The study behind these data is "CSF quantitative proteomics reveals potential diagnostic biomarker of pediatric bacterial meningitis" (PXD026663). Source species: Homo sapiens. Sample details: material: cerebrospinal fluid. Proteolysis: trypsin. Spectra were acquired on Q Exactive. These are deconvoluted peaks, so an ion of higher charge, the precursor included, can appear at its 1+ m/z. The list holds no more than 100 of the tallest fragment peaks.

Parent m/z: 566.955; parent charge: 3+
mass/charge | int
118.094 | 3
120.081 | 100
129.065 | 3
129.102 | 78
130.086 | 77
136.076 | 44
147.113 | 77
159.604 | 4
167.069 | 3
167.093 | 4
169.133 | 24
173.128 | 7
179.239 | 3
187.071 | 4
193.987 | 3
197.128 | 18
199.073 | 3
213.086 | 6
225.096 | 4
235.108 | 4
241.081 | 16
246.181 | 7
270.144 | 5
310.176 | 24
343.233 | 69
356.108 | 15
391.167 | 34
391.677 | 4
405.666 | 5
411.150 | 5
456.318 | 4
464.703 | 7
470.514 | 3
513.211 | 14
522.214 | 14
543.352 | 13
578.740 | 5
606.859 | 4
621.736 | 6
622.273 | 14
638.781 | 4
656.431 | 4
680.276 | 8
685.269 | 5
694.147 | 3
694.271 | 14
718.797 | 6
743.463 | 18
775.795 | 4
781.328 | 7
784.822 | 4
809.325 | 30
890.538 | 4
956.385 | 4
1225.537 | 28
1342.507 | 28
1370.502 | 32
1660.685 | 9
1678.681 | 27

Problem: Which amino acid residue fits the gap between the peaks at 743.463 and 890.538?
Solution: A gap of 147.075 fits phenylalanine (F), residue mass 147.068.

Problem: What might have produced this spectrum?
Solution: {"(pyro)-QEDMKGHFSISIPVK": "99%"}

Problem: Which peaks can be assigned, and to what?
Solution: y1 = 147.11, y2 = 246.18, y3 = 343.23, y4 = 456.32, y5 = 543.35, y6 = 656.43, y7 = 743.46, y8 = 890.54, y11^2+ = 606.86, b2 = 241.08, b3 = 356.11, b7 = 809.33, b8 = 956.39, b9^2+ = 522.21, b11^2+ = 622.27, y1-H2O = 129.10, y1-NH3 = 130.09, b9-H2O^2+ = 513.21, b11-H2O = 1225.54, a2 = 213.09, a7 = 781.33, PV-CO internal = 169.13, PV internal = 197.13, FS internal = 235.11, imm. F = 120.08

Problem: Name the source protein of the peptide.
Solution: Alpha-2-macroglobulin (A2M, P01023), residues 517 to 531.